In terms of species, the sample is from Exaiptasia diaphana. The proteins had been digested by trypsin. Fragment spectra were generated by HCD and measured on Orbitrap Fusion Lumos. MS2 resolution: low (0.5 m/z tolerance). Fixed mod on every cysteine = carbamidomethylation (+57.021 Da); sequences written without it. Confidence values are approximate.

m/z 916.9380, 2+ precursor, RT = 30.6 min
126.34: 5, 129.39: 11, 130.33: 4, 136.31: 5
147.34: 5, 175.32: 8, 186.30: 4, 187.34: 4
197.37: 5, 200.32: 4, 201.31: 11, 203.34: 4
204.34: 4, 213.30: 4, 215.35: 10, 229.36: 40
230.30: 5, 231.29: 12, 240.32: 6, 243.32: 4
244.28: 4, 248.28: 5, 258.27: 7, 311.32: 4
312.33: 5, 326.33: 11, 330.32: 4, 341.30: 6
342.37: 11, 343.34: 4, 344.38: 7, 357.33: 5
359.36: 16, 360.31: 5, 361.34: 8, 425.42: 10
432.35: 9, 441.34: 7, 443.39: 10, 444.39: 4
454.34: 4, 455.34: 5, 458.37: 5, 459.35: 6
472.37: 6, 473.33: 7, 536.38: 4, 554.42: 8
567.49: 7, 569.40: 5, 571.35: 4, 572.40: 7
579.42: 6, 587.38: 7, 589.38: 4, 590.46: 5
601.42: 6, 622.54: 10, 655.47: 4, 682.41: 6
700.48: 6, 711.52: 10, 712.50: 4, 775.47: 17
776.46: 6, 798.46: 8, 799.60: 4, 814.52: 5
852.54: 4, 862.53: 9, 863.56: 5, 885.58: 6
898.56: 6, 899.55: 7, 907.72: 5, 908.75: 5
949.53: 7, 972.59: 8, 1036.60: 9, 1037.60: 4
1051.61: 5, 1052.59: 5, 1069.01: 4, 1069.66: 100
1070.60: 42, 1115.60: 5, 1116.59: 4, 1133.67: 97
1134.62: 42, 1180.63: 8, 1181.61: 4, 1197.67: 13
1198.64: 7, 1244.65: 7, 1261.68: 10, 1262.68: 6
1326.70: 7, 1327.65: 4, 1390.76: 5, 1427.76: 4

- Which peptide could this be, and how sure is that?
  VEITEQPSSSPVM[Oxidation]AGER, secure

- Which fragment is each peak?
  y1	175.32
y3	361.34
y4	432.35
y5	579.42
y7	775.47
y8	862.53
y9	949.53
y10	1036.60
y11	1133.67
y12	1261.68
y13	1390.76
b2	229.36
b3	342.37
b4	443.39
b5	572.40
b6	700.48
y3-NH3	344.38
y11-H2O	1115.60
y12-NH3	1244.65
y12-H2O 2+	622.54
b4-H2O	425.42
b5-H2O	554.42
b6-H2O	682.41
a2	201.31
b4 13C	444.39
y7 13C	776.46
y8 13C	863.56
y10 13C	1037.60
y11 13C	1134.62
y12 13C	1262.68

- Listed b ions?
  b2, b3, b4, b5 and b6.

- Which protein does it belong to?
  Ig-like domain-containing protein (A0A913YXT2), residues 65 to 81.